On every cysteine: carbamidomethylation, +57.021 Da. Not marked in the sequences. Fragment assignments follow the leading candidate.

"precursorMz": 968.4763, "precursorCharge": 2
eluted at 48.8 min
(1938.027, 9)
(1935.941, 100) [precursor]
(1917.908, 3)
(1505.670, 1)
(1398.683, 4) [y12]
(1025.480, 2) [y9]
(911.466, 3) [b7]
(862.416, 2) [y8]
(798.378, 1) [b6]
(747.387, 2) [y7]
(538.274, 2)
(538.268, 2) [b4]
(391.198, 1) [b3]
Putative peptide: KFDFPYLYDESQ[+0.9840]AIAK
Est. probability: 80%
Observed mass: 1934.938 Da

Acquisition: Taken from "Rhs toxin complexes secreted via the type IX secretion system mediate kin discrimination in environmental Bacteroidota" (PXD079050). Organism: Chryseobacterium nematophagum. Protease for the digest: trypsin. Spectrometer: timsTOF HT.